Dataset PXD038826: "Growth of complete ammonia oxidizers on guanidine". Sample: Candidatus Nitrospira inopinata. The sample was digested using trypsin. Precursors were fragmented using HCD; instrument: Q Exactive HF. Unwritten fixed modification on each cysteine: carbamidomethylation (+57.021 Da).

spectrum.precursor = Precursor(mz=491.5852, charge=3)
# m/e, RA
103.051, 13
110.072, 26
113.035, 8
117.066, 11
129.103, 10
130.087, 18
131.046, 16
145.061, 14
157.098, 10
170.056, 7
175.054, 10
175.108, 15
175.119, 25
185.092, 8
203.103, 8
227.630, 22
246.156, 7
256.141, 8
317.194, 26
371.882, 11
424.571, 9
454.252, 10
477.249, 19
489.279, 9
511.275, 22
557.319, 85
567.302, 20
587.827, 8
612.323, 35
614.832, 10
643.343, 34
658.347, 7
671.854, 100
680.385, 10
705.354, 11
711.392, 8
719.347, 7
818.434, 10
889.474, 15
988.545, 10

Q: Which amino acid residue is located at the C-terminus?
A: That is arginine (R).

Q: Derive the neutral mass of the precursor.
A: Neutral mass: 1471.734 Da; formula: (m/z − 1.00728) × 3.

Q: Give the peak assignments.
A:
ion	m/z
y1	175.119
y2	246.156
y3	317.194
y4	454.252
y4^2	227.630
y5	511.275
y5^2	256.141
y6	612.323
y7	711.392
y10^2	557.319
y11^2	614.832
y12^2	643.343
y13^2	671.854
b1	131.046
b2-H2O	170.056
a1	103.051
imm(H)	110.072

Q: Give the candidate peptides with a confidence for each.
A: [Carbamyl]-SGGDFRVVTGHAAR
How sure: fairly high